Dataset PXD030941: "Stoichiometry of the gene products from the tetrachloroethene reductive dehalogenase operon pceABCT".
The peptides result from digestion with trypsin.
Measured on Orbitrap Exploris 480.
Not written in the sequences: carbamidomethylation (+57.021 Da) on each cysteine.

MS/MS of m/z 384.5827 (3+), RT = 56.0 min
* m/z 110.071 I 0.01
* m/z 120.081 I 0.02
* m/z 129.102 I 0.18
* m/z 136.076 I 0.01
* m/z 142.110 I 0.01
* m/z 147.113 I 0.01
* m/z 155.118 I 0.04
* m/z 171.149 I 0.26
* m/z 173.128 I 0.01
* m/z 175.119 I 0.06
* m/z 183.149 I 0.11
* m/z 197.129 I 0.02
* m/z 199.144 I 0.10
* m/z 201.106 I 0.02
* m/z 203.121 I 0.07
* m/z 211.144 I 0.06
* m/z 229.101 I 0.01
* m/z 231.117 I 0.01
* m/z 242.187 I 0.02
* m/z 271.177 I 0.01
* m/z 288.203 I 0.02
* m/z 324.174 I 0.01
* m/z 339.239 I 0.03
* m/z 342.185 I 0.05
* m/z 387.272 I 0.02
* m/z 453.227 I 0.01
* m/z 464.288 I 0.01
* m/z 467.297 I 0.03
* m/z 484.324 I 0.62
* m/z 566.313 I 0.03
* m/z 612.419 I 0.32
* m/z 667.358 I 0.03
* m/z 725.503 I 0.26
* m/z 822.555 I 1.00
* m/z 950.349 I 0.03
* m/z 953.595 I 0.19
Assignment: VVMPLKPVIR (99%)
Modifications: none
Calculated monoisotopic mass: 1150.7260 Da
Mass error: +0.2 ppm
Backbone bonds with an ion: 8 of 9
Peptide ends: one end was not made by the enzyme
Order taken from the database: none
Assigned peaks:
ion	m/z
a2	171.149
y1	175.119
int(PL-CO)	183.149
int(PV)	197.129
b2	199.144
int(MP-CO)	201.106
int(VM-CO)	203.121
int(PL)	211.144
int(MP)	229.101
int(VM)	231.117
int(LK)	242.187
y2-NH3	271.177
y2	288.203
int(PLK)	339.239
int(MPL)	342.185
y3	387.272
y4-NH3	467.297
y4	484.324
y5	612.419
y6	725.503
y7	822.555
y8	953.595